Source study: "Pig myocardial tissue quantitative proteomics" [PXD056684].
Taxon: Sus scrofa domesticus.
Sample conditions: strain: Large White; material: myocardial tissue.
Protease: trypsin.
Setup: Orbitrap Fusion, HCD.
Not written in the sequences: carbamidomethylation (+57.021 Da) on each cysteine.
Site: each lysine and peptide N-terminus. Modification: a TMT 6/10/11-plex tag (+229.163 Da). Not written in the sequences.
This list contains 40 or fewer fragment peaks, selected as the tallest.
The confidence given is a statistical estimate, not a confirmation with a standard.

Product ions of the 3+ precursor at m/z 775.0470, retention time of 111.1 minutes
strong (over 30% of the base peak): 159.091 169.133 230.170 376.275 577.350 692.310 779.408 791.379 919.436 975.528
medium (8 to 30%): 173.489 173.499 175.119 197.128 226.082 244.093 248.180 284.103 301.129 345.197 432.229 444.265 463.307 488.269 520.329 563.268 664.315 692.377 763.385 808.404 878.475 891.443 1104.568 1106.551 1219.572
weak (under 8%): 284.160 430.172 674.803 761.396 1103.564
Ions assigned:
mz,ion
692.310,b4
919.436,b6
779.408,y6
230.170,tag ion
577.350,y4
791.379,b5
159.091,immonium W
975.528,y8
169.133,internal PV-28
376.275,y1
1104.568,y9
692.377,y5
563.268,b3
463.307,y2
520.329,y3
664.315,a4
878.475,y7
763.385,a5
197.128,internal PV
891.443,a6
345.197,b1
301.129,internal WN
432.229,b2
488.269,y8(2+)
244.093,internal NE
226.082,internal NE-18
284.160,internal PVS
761.396,y6-18
430.172,internal WNE
Leading candidate: DSMEVQWNEPVSDGGSK (almost certain)
Mods: only the fixed ones
Calculated monoisotopic mass: 2322.1204 Da
Explained intensity: 86%
Bonds covered: 15 of 16
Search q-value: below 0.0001
Observed mass: 2322.119 Da